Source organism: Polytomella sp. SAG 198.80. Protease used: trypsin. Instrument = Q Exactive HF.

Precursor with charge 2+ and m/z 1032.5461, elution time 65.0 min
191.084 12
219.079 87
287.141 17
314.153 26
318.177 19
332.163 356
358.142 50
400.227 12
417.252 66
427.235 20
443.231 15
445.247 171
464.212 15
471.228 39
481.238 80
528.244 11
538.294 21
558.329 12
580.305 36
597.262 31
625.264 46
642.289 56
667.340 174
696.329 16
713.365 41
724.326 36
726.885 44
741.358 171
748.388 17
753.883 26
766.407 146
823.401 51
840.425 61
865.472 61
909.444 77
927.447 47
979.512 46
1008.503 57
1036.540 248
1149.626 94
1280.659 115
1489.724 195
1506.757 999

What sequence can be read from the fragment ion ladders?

Neutral mass 2063.078 Da (precursor m/z 1032.5461, 2+).

y ions in order from the C-terminus, measured from water plus a proton (19.018):
y 318.177: +299.159 = possibly L/I + W (order not shown)
y 481.238: +163.061 = Y
y 580.305: +99.067 = V
y 667.340: +87.035 = S
y 766.407: +99.067 = V
y 865.472: +99.065 = V
y 979.512: +114.040 = N
y 1036.540: +57.028 = G
y 1149.626: +113.086 = L/I
y 1280.659: +131.033 = M
y 1506.757: +226.098 = possibly E + P (order not shown)
From the final y ion to the full peptide (MH+): 557.33 = a stretch of undetermined residues

For the b series, read from the N-terminus and start from a proton (1.007):
b2 219.079: +218.072 = possibly A + M(+15.99), or M + S (order not shown)
b3 332.163: +113.084 = L/I
b4 445.247: +113.084 = L/I
b5 558.329: +113.082 = L/I

Combined: [gap 218.072]LLL[gap 226.098]MLGNVVSVY[gap 299.159]. These steps give only the mass of each gap. Each L may be isoleucine.

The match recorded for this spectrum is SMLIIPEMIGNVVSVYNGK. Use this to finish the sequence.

SM weighs 218.073, for the gap of 218.072.
PE weighs 226.095, for the gap of 226.098.
NGK weighs 299.159, for the gap of 299.159.
Total: 2063.080 Da calculated, 2063.078 Da from the precursor.

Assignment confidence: high, 99%
Assigned peaks: 191.084: a2 | 219.079: b2 | 314.153: b3-H2O | 318.177: y3 | 332.163: b3 | 358.142: internal-PEM | 417.252: a4 | 427.235: b4-H2O | 445.247: b4 | 464.212: y4-NH3 | 471.228: internal-IPEM | 481.238: y4 | 528.244: internal-PEMIG | 558.329: b5 | 580.305: y5 | 642.289: internal-PEMIGN | 667.340: y6 | 753.883: y14++ | 766.407: y7 | 865.472: y8 | 979.512: y9 | 1036.540: y10 | 1149.626: y11 | 1280.659: y12 | 1489.724: y14-NH3 | 1506.757: y14